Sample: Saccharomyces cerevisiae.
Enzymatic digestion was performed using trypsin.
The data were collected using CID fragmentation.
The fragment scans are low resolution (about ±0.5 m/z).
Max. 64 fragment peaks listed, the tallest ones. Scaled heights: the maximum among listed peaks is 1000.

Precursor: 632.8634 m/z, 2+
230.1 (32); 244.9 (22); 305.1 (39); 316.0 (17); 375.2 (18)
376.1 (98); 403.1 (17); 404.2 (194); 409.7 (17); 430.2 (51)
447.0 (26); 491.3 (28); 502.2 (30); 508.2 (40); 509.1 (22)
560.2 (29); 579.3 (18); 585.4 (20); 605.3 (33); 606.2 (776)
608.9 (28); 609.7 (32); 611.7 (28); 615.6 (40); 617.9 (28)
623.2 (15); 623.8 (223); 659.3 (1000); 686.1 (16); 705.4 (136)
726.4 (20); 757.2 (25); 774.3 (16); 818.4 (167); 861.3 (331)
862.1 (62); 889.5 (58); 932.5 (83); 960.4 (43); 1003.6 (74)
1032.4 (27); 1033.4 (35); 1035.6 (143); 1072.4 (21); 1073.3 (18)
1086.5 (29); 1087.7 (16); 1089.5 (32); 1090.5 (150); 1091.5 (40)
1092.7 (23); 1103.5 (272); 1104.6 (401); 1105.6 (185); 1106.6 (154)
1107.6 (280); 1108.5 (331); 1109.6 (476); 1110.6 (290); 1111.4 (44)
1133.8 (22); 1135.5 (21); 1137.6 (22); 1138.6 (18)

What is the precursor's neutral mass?
Taking the proton mass 1.00728 off the m/z and then multiplying by 2 gives 1263.712 Da.

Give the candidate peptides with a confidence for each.
1) [iTRAQ8plex]-VSDVLNASR 99%

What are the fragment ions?
a1 = 376.1, b1 = 404.2, y4-NH3 = 430.2, b2 = 491.3, y5 = 560.2, b3 = 606.2, parent-H2O²⁺ = 623.8, y6 = 659.3, b4 = 705.4, b5 = 818.4, y8 = 861.3, y8+i = 862.1, b6 = 932.5, b7 = 1003.6, b8 = 1090.5, b8+i = 1091.5

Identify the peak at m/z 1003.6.
Identity of m/z 1003.6: b7 - the first 7 residues (VSDVLNA), charge 1+.

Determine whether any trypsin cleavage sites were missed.
Count: 0.

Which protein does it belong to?
ATP synthase subunit 4, mitochondrial (ATP4, P05626), residues 123 to 131.